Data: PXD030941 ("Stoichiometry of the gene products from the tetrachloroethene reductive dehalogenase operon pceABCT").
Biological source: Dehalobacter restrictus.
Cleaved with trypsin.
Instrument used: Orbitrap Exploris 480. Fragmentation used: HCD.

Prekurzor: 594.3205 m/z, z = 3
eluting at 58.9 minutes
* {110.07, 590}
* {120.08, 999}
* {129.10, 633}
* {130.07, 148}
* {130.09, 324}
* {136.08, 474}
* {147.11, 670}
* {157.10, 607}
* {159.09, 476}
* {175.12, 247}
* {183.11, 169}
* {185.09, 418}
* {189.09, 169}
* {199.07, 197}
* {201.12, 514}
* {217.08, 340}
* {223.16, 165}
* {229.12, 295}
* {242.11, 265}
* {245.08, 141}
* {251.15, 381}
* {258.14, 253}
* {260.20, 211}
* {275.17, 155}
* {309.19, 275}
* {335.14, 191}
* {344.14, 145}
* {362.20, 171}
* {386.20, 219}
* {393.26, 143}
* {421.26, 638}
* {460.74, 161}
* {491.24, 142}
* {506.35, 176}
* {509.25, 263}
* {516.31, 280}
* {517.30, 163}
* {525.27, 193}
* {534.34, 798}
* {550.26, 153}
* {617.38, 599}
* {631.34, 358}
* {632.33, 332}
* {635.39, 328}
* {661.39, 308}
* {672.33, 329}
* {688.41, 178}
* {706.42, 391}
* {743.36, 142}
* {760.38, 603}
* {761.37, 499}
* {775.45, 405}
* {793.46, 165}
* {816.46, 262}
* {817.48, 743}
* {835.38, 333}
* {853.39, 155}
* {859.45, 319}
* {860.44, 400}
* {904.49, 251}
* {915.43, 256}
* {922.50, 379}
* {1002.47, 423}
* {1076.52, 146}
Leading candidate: HLGLITASEVEDLQQK
Assignment confidence: almost certain
Other candidates: none
Modified residues: none
Elemental formula: C77H129N21O27
Monoisotopic mass: 1779.9367 Da
Matched intensity: 56%
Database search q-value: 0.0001
Organism: Dehalobacter restrictus
Neutral mass: 1779.940 Da
Peak labels:
* {110.07, 590} imm(H)
* {120.08, 999} unassigned
* {129.10, 633} y(1)-H2O
* {130.07, 148} unassigned
* {130.09, 324} y(1)-NH3
* {136.08, 474} unassigned
* {147.11, 670} y(1)
* {157.10, 607} unassigned
* {159.09, 476} unassigned
* {175.12, 247} unassigned
* {183.11, 169} unassigned
* {185.09, 418} unassigned
* {189.09, 169} internal SE-CO
* {199.07, 197} internal SE-H2O
* {201.12, 514} internal EV-CO
* {217.08, 340} internal SE
* {223.16, 165} a(2)
* {229.12, 295} internal EV
* {242.11, 265} unassigned
* {245.08, 141} internal ED
* {251.15, 381} b(2)
* {258.14, 253} y(2)-NH3
* {260.20, 211} unassigned
* {275.17, 155} y(2)
* {309.19, 275} b(6)-H2O²⁺
* {335.14, 191} unassigned
* {344.14, 145} internal VED
* {362.20, 171} unassigned
* {386.20, 219} y(3)-NH3
* {393.26, 143} a(4)
* {421.26, 638} b(4)
* {460.74, 161} unassigned
* {491.24, 142} unassigned
* {506.35, 176} a(5)
* {509.25, 263} unassigned
* {516.31, 280} y(4)
* {517.30, 163} unassigned
* {525.27, 193} unassigned
* {534.34, 798} b(5)
* {550.26, 153} unassigned
* {617.38, 599} b(6)-H2O
* {631.34, 358} y(5)
* {632.33, 332} unassigned
* {635.39, 328} b(6)
* {661.39, 308} unassigned
* {672.33, 329} y(12)-NH3²⁺
* {688.41, 178} b(7)-H2O
* {706.42, 391} b(7)
* {743.36, 142} y(6)-NH3
* {760.38, 603} y(6)
* {761.37, 499} unassigned
* {775.45, 405} b(8)-H2O
* {793.46, 165} b(8)
* {816.46, 262} unassigned
* {817.48, 743} unassigned
* {835.38, 333} unassigned
* {853.39, 155} unassigned
* {859.45, 319} y(7)
* {860.44, 400} unassigned
* {904.49, 251} b(9)-H2O
* {915.43, 256} unassigned
* {922.50, 379} b(9)
* {1002.47, 423} unassigned
* {1076.52, 146} unassigned